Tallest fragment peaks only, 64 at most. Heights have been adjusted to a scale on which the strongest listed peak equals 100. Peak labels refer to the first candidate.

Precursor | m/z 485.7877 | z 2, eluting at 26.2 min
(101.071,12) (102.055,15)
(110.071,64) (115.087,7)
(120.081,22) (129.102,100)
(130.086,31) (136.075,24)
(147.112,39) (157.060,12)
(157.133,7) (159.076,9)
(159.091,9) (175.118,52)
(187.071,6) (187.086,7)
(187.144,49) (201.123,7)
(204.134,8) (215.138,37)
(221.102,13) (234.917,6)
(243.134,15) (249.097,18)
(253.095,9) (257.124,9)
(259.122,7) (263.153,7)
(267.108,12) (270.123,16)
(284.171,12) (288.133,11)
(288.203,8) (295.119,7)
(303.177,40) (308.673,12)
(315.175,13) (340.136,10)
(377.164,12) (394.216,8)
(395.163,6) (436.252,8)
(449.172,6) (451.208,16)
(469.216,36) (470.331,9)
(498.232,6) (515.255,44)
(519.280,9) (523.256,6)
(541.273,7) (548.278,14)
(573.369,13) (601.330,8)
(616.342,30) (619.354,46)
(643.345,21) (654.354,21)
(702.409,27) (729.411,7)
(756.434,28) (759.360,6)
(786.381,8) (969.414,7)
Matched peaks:
175.118  y1+
303.177  y2+
515.255  y4+
643.345  y5+
756.434  y6+
215.138  b2+
498.232  y4-NH3+
187.144  a2+
101.071  immonium Q
Possible sequences:
  TLLKPDQR [very high, 98%]
Molecular formula: C42H75N13O13; Matched intensity: 25%; Observed mass: 969.561 Da; Residues the ladder does not order: T1-L2, P5-D6

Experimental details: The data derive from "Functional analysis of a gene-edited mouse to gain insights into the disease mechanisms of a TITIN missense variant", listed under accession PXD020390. The biological material was derived from Mus musculus. Sample conditions: material: heart. The digest was prepared with trypsin. Instrument of acquisition: Q Exactive.